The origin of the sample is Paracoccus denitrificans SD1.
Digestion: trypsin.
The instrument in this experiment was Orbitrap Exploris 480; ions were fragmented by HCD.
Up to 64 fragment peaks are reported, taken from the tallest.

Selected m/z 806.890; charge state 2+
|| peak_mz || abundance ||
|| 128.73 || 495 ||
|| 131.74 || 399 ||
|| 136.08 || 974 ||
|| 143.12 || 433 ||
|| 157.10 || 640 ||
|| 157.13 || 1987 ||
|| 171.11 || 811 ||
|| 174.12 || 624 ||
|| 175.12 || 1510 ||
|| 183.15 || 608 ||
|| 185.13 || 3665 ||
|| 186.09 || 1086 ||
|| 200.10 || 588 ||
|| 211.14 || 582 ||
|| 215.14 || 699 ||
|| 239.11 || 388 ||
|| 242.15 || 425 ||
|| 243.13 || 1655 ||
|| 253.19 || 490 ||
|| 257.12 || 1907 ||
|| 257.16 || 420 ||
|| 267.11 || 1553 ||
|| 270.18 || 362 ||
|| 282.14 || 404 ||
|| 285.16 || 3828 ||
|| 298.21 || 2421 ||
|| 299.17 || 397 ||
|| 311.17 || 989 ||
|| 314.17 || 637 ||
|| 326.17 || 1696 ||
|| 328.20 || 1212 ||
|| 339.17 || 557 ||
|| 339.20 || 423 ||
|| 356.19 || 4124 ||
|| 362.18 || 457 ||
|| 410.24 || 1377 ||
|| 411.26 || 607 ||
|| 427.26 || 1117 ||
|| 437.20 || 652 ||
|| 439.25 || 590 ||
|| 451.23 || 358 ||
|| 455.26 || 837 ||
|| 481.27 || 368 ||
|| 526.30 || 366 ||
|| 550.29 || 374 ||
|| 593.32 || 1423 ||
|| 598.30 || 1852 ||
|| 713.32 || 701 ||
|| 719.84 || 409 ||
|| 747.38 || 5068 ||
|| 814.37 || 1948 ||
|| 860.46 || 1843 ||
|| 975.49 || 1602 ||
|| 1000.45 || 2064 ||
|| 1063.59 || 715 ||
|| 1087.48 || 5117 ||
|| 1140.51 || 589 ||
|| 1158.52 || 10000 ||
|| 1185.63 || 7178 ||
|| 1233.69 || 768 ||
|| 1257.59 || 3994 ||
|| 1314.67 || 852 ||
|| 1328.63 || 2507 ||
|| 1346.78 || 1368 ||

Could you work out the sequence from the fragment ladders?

Charge 2+ and m/z 806.890 put the neutral mass of the precursor at 1611.765 Da.

Starting from water plus a proton (19.018), the y series reads from the C-terminus:
y1 175.12: +156.10 = R
y3 451.23: +276.11 = a gap that fits E + F (order open)
y4 598.30: +147.07 = F
y5 713.32: +115.02 = D
y6 814.37: +101.05 = T
y7 1000.45: +186.08 = W
y8 1087.48: +87.03 = S
y9 1158.52: +71.04 = A
y10 1257.59: +99.07 = V
y11 1328.63: +71.04 = A
The last y ion falls 284.14 short of MH+, which corresponds to a gap that fits F + H, or Q + R (order open)

Reading the b ions from the N-terminus, with a proton (1.007) as the start:
b ion 157.10: +156.09 = a gap that fits R, or G + V (order open)
b ion 285.16: +128.06 = Q
b ion 356.19: +71.03 = A
b ion 455.26: +99.07 = V
b ion 526.30: +71.04 = A

Together the steps give <gap 156.09>QAVASWTDF<gap 276.11>R, with each open stretch written as its mass.

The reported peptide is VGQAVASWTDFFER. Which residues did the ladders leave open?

VG accounts for the 156.09 gap (calc. 156.090).
FE accounts for the 276.11 gap (calc. 276.111).
Total: 1611.768 Da calculated, 1611.765 Da from the precursor.

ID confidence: high, 99%
Fragment annotation:
ion	m/z
y1	175.12
y3	451.23
y4	598.30
y5	713.32
y6	814.37
y7	1000.45
y8	1087.48
y9	1158.52
y10	1257.59
y11	1328.63
b2	157.10
b3	285.16
b4	356.19
b5	455.26
b6	526.30
y9-18	1140.51
y12-18^2+	719.84
b4-17	339.17
a3	257.16
a4	328.20
AV-28 internal	143.12
AV internal	171.11
GQ internal	186.09
QA internal	200.10
AVA internal	242.15
GQA internal	257.12
QAV internal	299.17